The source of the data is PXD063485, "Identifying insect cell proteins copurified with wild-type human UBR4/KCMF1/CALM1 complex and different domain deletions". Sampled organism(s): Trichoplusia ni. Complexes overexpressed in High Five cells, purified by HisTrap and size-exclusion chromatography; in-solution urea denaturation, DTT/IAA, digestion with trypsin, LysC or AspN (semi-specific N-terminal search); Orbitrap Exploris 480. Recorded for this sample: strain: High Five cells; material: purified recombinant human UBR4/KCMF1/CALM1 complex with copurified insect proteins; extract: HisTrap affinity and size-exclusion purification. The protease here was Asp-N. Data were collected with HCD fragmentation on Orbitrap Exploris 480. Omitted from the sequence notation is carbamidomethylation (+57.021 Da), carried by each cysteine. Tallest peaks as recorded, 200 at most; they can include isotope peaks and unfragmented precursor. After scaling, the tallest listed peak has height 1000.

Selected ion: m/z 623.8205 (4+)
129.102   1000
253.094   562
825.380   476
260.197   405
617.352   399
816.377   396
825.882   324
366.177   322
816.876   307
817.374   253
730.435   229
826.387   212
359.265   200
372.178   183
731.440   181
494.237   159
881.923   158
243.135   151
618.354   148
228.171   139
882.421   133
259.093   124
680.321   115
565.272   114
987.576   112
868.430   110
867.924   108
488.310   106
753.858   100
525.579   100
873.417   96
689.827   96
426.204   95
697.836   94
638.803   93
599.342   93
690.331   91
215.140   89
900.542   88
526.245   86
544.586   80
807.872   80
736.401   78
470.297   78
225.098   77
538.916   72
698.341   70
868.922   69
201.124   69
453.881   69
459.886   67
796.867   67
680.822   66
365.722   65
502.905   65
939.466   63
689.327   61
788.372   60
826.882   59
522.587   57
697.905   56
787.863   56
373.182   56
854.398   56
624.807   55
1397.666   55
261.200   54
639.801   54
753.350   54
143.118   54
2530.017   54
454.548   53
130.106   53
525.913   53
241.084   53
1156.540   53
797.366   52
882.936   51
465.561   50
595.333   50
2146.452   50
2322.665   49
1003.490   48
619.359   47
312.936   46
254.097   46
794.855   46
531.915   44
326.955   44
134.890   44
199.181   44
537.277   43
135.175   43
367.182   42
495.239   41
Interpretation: DHIQAKTESHETQSGIIEEVKL
ID confidence: 99%
Next best: none in contention
Molecular formula: C106H174N30O39 | Share of listed intensity explained: 68% | Protein match: Uncharacterized protein LOC113504913 (LOC113504913, A0A7E5WSE6) | Residues: 646-667 | Protein's organism: Trichoplusia ni | Observed mass: 2491.253 Da | Order taken from the database: D1-H2, K6-E11, K21-L22
Identified fragments: internal-IE-CO = 215.14; a2 = 225.10; internal-VK = 228.17; internal-EE-H2O = 241.08; internal-IE = 243.14; b2 = 253.09; b2 iso1 = 254.10; internal-EE = 259.09; y2 = 260.20; y2 iso1 = 261.20; y3 = 359.27; y6^2+ = 365.72; b3 = 366.18; b3 iso1 = 367.18; internal-IEE = 372.18; internal-IEE iso1 = 373.18; b11^3+ = 426.20; b12^3+ = 459.89; y4-H2O = 470.30; y4 = 488.31; b4 = 494.24; b4 iso1 = 495.24; a5 = 537.28; b5 = 565.27; y5-H2O = 599.34; y5 = 617.35; y5 iso1 = 618.35; y5 iso2 = 619.36; b11^2+ = 638.80; b12-H2O^2+ = 680.32; b12-H2O^2+ iso1 = 680.82; b12^2+ = 689.33; b12^2+ iso1 = 689.83; b12^2+ iso2 = 690.33; y6 = 730.44; y6 iso1 = 731.44; b13^2+ = 753.35; b14-H2O^2+ = 787.86; b14^2+ = 796.87; b14^2+ iso1 = 797.37; b15-H2O^2+ = 816.38; b15-H2O^2+ iso1 = 816.88; b15-H2O^2+ iso2 = 817.37; b15^2+ = 825.38; b15^2+ iso1 = 825.88; b15^2+ iso2 = 826.39; b15^2+ iso3 = 826.88; b16-NH3^2+ = 873.42; b16^2+ = 881.92; b16^2+ iso1 = 882.42; y8 = 900.54; y9 = 987.58